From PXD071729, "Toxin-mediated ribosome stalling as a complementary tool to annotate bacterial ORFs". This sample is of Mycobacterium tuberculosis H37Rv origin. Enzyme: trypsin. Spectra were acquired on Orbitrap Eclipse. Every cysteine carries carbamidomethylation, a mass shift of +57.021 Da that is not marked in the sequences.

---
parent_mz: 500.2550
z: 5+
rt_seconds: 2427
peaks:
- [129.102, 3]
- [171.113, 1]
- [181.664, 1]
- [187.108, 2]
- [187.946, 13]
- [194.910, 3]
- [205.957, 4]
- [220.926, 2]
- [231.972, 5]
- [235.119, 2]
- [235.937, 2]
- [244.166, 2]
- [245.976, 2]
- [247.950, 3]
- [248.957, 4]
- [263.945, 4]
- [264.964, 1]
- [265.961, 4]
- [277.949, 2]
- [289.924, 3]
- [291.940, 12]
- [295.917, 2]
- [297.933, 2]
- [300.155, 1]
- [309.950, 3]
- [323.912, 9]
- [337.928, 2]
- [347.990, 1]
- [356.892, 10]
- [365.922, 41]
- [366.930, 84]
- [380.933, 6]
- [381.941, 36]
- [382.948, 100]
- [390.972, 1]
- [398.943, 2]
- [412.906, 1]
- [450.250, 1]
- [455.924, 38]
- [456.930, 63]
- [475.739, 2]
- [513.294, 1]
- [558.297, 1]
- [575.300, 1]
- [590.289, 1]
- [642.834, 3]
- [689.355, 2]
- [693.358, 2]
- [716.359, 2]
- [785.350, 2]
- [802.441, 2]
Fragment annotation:
| m/z | ion |
|---|---|
| 244.166 | y2 |
| 187.108 | y3^2 |
| 716.359 | y7 |
| 475.739 | y9^2 |
| 129.102 | y1-H2O |
First choice: [Acetyl]-SAPTKPHSPTFKPEPHSAANEPK
ID confidence: 0.55
Also possible: other, 0.45
Measured neutral mass: 2496.239 Da